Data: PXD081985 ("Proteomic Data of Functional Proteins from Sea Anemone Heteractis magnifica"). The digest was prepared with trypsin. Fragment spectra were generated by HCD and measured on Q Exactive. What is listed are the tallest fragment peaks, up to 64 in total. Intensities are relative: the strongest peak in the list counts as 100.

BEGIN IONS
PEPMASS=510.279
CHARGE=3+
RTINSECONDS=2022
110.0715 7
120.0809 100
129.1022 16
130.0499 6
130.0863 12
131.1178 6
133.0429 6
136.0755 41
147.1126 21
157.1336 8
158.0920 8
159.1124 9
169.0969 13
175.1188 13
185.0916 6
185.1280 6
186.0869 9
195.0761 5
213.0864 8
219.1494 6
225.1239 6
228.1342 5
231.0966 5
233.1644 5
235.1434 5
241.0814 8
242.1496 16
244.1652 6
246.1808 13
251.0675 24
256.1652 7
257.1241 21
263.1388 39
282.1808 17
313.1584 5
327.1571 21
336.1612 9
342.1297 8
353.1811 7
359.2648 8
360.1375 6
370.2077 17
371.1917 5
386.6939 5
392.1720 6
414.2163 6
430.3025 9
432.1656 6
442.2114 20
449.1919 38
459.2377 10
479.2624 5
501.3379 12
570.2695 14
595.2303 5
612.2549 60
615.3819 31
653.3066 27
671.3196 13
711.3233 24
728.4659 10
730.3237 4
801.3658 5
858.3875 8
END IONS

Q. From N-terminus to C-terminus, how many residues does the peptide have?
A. Its length is 14 residues.

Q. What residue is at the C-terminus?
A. That is lysine (K).

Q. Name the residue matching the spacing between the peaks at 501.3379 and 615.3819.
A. A gap of 114.0440 fits asparagine (N), residue mass 114.0429.

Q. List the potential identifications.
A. LQETEEALNAALVK
Confidence in the match: 99%

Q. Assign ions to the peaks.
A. 615.3819 [y6], 147.1126 [y1], 242.1496 [b2], 129.1022 [y1-H2O], 246.1808 [y2], 130.0863 [y1-NH3], 501.3379 [y5], 728.4659 [y7], 430.3025 [y4], 359.2648 [y3], 353.1811 [b3-H2O], 225.1239 [b2-NH3], 801.3658 [b7], 371.1917 [b3], 730.3237 [b6]

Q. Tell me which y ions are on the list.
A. y1, y2, y3, y4, y5, y6 and y7.

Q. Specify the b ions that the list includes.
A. b2, b3, b6 and b7.